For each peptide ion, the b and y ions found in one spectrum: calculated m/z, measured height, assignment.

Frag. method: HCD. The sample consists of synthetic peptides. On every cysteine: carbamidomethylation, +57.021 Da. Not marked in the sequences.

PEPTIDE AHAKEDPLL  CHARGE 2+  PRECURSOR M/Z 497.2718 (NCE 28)
132.102/150 "y1+";
209.103/619 "b2+";
245.186/70 "y2+";
280.140/130 "b3+";
326.656/90 "b6++";
342.239/230 "y3+";
375.182/549 "b7++";
408.235/30 "b4+";
431.725/999 "b8++";
457.266/30 "y4+";
461.753/300 "y8++";
537.278/60 "b5+";
652.305/509 "b6+";
714.403/70 "y6+";
749.358/190 "b7+";
785.440/509 "y7+";
862.442/220 "b8+"

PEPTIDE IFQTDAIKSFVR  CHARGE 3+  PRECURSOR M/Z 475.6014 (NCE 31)
175.119/190 "y1+";
261.160/190 "b2+";
274.187/48 "y2+";
318.695/63 "y5++";
375.237/32 "y6++";
389.218/16 "b3+";
410.756/159 "y7++";
421.256/95 "y3+";
468.269/143 "y8++";
508.288/555 "y4+";
518.793/587 "y9++";
582.822/634 "y10++";
636.383/650 "y5+";
656.356/999 "y11++";
676.330/16 "b6+";
749.467/206 "y6+";
820.504/206 "y7+";
935.531/254 "y8+";
1036.579/396 "y9+"

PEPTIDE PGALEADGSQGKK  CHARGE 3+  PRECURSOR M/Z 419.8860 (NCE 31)
147.113/330 "y1+";
155.081/360 "b2+";
226.119/799 "b3+";
230.648/40 "y4++";
274.164/160 "y5++";
275.208/110 "y2+";
302.674/490 "y6++";
332.229/420 "y3+";
339.203/769 "b4+";
360.188/230 "y7++";
395.706/180 "y8++";
460.228/80 "y9++";
460.288/230 "y4+";
468.245/999 "b5+";
516.770/150 "y10++";
539.282/320 "b6+";
547.320/290 "y5+";
552.288/80 "y11++";
580.799/330 "y12++";
604.341/869 "y6+";
654.309/150 "b7+";
711.331/60 "b8+";
719.368/699 "y7+";
790.405/460 "y8+";
798.363/20 "b9+";
919.448/230 "y9+";
1032.532/40 "y10+"

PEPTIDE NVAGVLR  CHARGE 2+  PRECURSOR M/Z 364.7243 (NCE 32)
175.119/230 "y1+";
214.119/120 "b2+";
285.156/20 "b3+";
288.203/100 "y2+";
387.271/30 "y3+";
444.293/310 "y4+";
515.330/999 "y5+";
614.398/30 "y6+"

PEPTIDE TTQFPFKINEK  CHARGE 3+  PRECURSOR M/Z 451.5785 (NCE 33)
147.113/380 "y1+";
203.103/190 "b2+";
252.145/10 "y4++";
316.192/30 "y5++";
331.161/30 "b3+";
389.727/60 "y6++";
390.198/470 "y3+";
438.253/999 "y7++";
478.230/30 "b4+";
503.282/639 "y4+";
511.787/330 "y8++";
575.282/10 "b5+";
575.816/30 "y9++";
626.340/80 "y10++";
631.377/500 "y5+";
778.446/370 "y6+";
875.499/999 "y7+";
1022.567/190 "y8+"

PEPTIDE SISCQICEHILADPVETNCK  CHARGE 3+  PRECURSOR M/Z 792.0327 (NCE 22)
147.113/20 "y1+";
201.123/170 "b2+";
288.155/20 "b3+";
424.203/110 "y7++";
481.716/20 "y8++";
522.234/20 "y4+";
558.234/20 "b9++";
614.776/70 "b10++";
651.277/40 "y5+";
671.318/100 "b11++";
706.837/40 "b12++";
763.369/50 "y13++";
764.350/90 "b13++";
843.385/180 "y14++";
847.398/240 "y7+";
899.927/150 "y15++";
962.425/70 "y8+";
963.956/150 "y16++";
1033.462/110 "y9+";
1034.477/20 "b18++";
1043.971/140 "y17++";
1087.487/999 "y18++";
1146.546/50 "y10+";
1527.693/10 "b13+"

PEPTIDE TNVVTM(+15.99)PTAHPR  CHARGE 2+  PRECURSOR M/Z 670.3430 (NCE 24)
175.119/10 "y1+";
216.098/559 "b2+";
272.172/300 "y2+";
315.166/759 "b3+";
409.231/120 "y3+";
413.205/20 "y7++";
414.235/250 "b4+";
463.729/100 "y8++";
480.268/30 "y4+";
513.263/180 "y9++";
515.282/80 "b5+";
562.798/350 "y10++";
581.315/30 "y5+";
619.819/70 "y11++";
662.318/210 "b6+";
678.368/999 "y6+";
825.404/330 "y7+";
926.451/889 "y8+";
931.455/40 "b9+";
1025.520/539 "y9+";
1068.514/150 "b10+";
1124.588/130 "y10+"

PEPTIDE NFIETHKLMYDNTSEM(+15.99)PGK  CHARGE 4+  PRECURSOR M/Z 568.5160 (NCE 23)
262.119/350 "b2+";
301.187/450 "y3+";
332.652/150 "y6++";
375.203/100 "b3+";
383.176/150 "y7++";
448.222/250 "y4+";
536.589/100 "b13+++";
556.257/200 "y14+++";
577.265/649 "y5+";
664.297/999 "y6+";
670.648/300 "y17+++";
696.834/150 "b11++";
753.856/450 "b12++";
765.345/150 "y7+";
804.380/150 "b13++";
912.417/100 "b15++"

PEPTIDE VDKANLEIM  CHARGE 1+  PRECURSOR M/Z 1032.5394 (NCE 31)
343.198/360 "b3+";
414.235/759 "b4+";
528.278/849 "b5+";
641.362/989 "b6+";
770.404/949 "b7+";
818.444/250 "y7+";
883.488/999 "b8+"

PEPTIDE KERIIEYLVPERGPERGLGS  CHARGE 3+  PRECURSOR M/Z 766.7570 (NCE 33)
163.071/125 "y2+";
414.246/500 "b3+";
464.752/874 "y9++";
466.764/375 "b7++";
489.278/250 "y5+";
523.306/749 "b8++";
572.840/375 "b9++";
577.799/500 "y11++";
627.333/250 "y12++";
715.373/125 "y7+";
763.938/375 "b12++";
765.407/999 "y14++";
769.457/500 "b6+";
772.395/500 "y8+";
829.928/250 "y15++";
886.471/624 "y16++";
905.497/375 "b15++";
932.520/250 "b7+";
943.013/749 "y17++";
1045.604/500 "b8+";
1144.672/375 "b9+"

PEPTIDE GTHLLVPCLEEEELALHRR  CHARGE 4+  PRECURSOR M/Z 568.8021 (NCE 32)
159.076/10 "b2+";
175.119/150 "y1+";
296.135/130 "b3+";
326.704/30 "y5++";
359.716/80 "b7++";
383.246/100 "y6++";
409.219/240 "b4+";
439.731/40 "b8++";
447.767/90 "y7++";
496.273/10 "b9++";
512.288/200 "y8++";
522.303/420 "b5+";
551.279/639 "y13+++";
576.810/460 "y9++";
621.372/519 "b6+";
641.331/859 "y10++";
652.400/30 "y5+";
697.873/999 "y11++";
718.425/30 "b7+";
777.888/579 "y12++";
826.415/699 "y13++";
878.455/60 "b8+";
894.527/20 "y7+";
1152.612/10 "y9+"

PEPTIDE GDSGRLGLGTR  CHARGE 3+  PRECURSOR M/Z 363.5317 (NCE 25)
173.056/100 "b2+";
175.119/30 "y1+";
223.640/10 "y4++";
276.167/10 "y2+";
333.188/170 "y3+";
386.743/10 "y7++";
415.254/220 "y8++";
446.272/30 "y4+";
458.770/999 "y9++";
503.294/40 "y5+";
516.283/20 "y10++";
616.378/20 "y6+";
643.316/20 "b7+"

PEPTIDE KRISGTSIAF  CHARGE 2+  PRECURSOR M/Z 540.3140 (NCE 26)
166.086/350 "y1+";
237.123/559 "y2+";
285.203/10 "b2+";
350.207/30 "y3+";
365.714/90 "b7++";
398.287/20 "b3+";
422.256/559 "b8++";
457.775/999 "b9++";
485.319/10 "b4+";
643.389/50 "b6+";
730.421/160 "b7+";
843.505/709 "b8+";
914.542/350 "b9+";
951.526/10 "y9+"